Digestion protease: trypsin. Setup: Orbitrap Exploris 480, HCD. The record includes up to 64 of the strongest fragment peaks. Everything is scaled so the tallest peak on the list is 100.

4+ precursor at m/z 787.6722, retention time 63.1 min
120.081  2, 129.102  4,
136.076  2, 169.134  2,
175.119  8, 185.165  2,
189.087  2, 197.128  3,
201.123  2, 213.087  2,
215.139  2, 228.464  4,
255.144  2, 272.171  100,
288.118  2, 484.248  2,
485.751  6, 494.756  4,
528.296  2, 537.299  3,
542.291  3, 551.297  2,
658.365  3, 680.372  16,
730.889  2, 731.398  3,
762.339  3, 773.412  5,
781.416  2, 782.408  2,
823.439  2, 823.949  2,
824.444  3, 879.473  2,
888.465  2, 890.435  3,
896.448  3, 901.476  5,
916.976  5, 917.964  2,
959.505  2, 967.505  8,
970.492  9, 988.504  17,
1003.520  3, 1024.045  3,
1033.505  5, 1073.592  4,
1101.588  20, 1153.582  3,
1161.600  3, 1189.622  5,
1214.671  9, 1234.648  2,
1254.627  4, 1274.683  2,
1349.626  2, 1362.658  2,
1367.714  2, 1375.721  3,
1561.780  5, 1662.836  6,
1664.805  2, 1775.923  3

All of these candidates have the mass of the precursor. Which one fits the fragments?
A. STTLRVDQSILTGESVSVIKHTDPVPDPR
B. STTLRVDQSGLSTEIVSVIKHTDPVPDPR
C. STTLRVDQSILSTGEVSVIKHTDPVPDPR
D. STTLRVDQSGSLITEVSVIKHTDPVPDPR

Answer: A, STTLRVDQSILTGESVSVIKHTDPVPDPR. Per candidate, the matched b and y ions number 27 for A, 17 for B, 22 for C and 17 for D.

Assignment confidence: 0.99
Peak assignments:
PV-CO internal	169.134
y1	175.119
b2	189.087
PV internal	197.128
SI internal	201.123
DP internal	213.087
TL internal	215.139
y2-NH3	255.144
y2	272.171
TGE internal	288.118
y4	484.248
b9-H2O++	485.751
b9++	494.756
b5-NH3	542.291
b10++	551.297
b12++	658.365
y6	680.372
y13++	730.889
y13++ isotope	731.398
b7	773.412
b23+++	823.439
y15++	823.949
y15++ isotope	824.444
y16++	888.465
y8	896.448
b8	901.476
y17++	916.976
b27+++	959.505
y18++	967.505
b9-H2O	970.492
b9	988.504
y19++	1024.045
y9	1033.505
a10	1073.592
b10	1101.588
y10	1161.600
b11	1214.671
b23++	1234.648
y11	1274.683
y16	1775.923